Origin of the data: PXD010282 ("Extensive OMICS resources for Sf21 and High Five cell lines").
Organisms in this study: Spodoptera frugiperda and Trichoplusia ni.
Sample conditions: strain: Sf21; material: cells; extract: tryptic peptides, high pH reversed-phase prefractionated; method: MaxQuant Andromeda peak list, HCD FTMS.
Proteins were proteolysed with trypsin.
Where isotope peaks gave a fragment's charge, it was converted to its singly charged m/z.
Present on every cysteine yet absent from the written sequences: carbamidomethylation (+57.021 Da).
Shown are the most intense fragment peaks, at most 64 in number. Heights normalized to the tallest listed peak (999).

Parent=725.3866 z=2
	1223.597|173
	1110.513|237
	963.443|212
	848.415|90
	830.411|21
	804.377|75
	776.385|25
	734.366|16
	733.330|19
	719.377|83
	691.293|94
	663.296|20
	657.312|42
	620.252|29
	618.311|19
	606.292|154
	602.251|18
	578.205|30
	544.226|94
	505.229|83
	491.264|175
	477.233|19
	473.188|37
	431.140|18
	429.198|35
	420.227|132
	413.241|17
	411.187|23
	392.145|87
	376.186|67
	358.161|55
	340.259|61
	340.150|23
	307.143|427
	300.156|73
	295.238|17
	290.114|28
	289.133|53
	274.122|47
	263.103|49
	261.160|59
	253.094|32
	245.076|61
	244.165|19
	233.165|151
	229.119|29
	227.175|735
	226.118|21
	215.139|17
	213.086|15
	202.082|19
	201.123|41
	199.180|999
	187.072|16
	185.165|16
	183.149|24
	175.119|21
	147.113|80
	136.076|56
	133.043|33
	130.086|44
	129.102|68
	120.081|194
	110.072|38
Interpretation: IIIFDEIDAICK
Assignment confidence: confident
Modified residues: only the fixed ones | Formula: C66H108N14O20S | Measured neutral mass: 1448.759 Da
Marked peaks: 147.113 y1, 307.143 y2, 420.227 y3, 491.264 y4, 606.292 y5, 719.377 y6, 848.415 y7, 963.443 y8, 1110.513 y9, 1223.597 y10, 227.175 b2, 340.259 b3, 129.102 y1-H2O, 130.086 y1-NH3, 289.133 y2-H2O, 290.114 y2-NH3, 830.411 y7-H2O, 199.180 a2, 187.072 internal DA, 201.123 internal ID-CO, 229.119 internal ID, 233.165 internal IF-CO, 245.076 internal DE, 261.160 internal IF, 263.103 internal FD, 274.122 internal IC, 300.156 internal IDA, 340.150 internal DEI-H2O, 358.161 internal DEI, 376.186 internal IFD, 392.145 internal FDE, 413.241 internal IDAI, 429.198 internal EIDA, 473.188 internal DEID, 505.229 internal IFDE, 120.081 immonium F, 133.043 immonium C(cam)